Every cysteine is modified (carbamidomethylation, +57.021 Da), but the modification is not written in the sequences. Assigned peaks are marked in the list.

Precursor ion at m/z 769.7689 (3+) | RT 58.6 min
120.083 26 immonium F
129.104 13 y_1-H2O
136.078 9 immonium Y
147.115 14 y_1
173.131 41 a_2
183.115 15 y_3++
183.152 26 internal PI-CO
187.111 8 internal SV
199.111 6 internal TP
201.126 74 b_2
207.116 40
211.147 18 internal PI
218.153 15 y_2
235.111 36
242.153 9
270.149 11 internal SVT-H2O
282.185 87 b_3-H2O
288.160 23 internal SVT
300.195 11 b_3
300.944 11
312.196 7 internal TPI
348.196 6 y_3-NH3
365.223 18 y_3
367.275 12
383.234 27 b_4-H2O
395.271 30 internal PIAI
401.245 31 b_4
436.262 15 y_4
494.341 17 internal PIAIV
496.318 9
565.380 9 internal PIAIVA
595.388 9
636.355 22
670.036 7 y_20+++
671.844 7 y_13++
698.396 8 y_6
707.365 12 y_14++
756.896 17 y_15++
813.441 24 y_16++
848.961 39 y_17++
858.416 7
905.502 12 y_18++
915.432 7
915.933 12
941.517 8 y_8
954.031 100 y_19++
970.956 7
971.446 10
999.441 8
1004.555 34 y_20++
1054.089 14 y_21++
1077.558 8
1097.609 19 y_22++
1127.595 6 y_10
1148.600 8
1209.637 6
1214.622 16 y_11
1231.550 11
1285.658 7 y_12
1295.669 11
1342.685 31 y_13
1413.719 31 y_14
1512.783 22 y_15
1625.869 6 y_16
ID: ISVTPIAIVAGASADKDYVAFAK [0.99]
Mods: none
Molecular formula: C106H171N25O32
Calculated monoisotopic mass: 2306.2522 Da
Mass error: +14.1 ppm
Intensity explained: 80%
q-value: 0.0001
Protein: UPF0210 protein RAK27_07590 (RAK27_07590, A0AAW9K5K6)
Taxon: Carnobacterium maltaromaticum
Neutral mass: 2306.285 Da
Residues whose order the peaks leave open: A14-D15, K16-D17, Y18-V19

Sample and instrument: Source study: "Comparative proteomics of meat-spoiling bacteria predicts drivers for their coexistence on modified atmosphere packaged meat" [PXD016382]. Conditions of this sample: material: bacterial cells; medium: meat simulation medium; time: exponential growth phase. The digestion used trypsin. The spectra come from Q Exactive HF-X, and fragmentation was by HCD.